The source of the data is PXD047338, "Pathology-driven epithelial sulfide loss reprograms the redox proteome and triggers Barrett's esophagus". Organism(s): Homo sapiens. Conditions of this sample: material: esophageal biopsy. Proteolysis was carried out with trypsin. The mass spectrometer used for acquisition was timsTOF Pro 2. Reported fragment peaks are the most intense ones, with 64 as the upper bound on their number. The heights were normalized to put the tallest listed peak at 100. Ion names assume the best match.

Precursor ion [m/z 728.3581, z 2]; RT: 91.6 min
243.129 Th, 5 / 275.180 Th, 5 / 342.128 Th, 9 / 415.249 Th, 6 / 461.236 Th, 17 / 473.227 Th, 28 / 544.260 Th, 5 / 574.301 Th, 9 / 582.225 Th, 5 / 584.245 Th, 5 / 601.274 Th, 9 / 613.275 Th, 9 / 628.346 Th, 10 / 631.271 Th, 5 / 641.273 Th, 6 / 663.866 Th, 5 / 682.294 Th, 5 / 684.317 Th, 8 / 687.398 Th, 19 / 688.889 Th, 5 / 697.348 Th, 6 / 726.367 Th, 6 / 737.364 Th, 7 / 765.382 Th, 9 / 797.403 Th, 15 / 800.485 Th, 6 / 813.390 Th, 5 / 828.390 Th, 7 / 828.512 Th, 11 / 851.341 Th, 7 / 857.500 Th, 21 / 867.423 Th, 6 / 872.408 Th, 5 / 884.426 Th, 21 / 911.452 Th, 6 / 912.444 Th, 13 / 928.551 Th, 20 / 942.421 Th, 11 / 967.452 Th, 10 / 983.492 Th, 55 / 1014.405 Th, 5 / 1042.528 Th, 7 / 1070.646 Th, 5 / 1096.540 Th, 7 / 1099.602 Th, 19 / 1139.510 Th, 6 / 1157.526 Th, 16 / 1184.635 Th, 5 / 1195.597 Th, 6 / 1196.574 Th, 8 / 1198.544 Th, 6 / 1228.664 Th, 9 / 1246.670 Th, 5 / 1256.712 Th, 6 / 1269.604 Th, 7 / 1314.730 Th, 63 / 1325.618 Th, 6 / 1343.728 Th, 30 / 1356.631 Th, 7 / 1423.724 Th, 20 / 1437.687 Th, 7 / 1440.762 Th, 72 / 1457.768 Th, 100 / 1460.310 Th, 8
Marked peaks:
m/z 473.227: y4
m/z 544.260: y5 +A
m/z 828.390: y7 +HF
m/z 942.421: y8 +N
m/z 1269.604: y11 +LDV
m/z 1356.631: y12 +S
m/z 765.382: b7
m/z 912.444: b8 +F
m/z 983.492: b9 +A
m/z 1195.597: b11 +PD
m/z 1139.510: y10-NH3
Match: VSLDVNHFAPDEL
P(correct): 99%
PTMs: none
Molecular formula: C65H98N16O22
Theoretical neutral mass: 1454.7042 Da
Error: -1.7 ppm
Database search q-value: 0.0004
Source protein: Heat shock protein beta-1 (HSPB1, P04792)
Protein positions: 97-109
Termini: one end was not made by the enzyme